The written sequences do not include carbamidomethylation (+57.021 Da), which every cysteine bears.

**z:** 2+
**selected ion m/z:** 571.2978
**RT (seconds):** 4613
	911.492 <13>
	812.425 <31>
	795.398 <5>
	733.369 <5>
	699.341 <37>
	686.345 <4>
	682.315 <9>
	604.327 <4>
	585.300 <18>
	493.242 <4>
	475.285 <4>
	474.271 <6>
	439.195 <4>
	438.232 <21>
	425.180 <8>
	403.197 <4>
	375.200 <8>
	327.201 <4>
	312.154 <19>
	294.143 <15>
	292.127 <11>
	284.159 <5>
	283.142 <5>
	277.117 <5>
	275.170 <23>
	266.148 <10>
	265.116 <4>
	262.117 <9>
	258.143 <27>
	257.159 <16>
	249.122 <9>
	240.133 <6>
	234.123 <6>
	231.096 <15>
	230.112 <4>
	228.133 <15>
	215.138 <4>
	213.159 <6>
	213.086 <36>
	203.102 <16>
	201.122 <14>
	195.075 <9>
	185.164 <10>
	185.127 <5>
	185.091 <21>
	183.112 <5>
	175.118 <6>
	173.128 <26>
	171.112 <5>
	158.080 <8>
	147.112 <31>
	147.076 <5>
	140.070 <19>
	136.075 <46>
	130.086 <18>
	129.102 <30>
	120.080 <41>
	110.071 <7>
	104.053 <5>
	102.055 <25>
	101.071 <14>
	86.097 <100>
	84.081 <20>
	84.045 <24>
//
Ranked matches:
* ETVLNFYQK	99%
Precursor error: -0.4 ppm
Intensity explained: 81%
Cleavages seen: 7 of 8
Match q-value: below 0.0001
Organism: Sparus aurata
Stretches of unproven order: E1-T2
Fragment ions: 84.045 E-H2O immonium, 84.081 K-NH3 immonium, 86.097 L/I immonium, 101.071 Q immonium, 102.055 a1, 120.080 F immonium, 129.102 y1-H2O, 130.086 y1-NH3, 136.075 Y immonium, 147.112 y1, 173.128 int TV-CO, 183.112 int TV-H2O, 185.164 int VL-CO, 201.122 int TV, 203.102 a2, 213.086 b2-H2O, 213.159 int VL, 228.133 int LN, 231.096 b2, 234.123 int NF-CO, 257.159 y2-H2O, 258.143 y2-NH3, 262.117 int NF, 275.170 y2, 292.127 int YQ, 312.154 b3-H2O, 327.201 int VLN, 375.200 int LNF, 425.180 int NFY, 438.232 y3, 439.195 int FYQ, 474.271 int VLNF, 585.300 y4, 682.315 y5-NH3, 686.345 b6-H2O, 699.341 y5, 795.398 y6-NH3, 812.425 y6, 911.492 y7

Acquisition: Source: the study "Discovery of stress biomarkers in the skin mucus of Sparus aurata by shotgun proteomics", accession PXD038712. Sample species: Sparus aurata. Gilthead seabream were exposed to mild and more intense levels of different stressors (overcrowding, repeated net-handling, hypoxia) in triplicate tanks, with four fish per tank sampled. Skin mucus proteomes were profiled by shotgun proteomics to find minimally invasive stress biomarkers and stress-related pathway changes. The sample: material: skin mucus; treatment: hypoxia. The proteins had been digested by trypsin. The measurements were made on Q Exactive.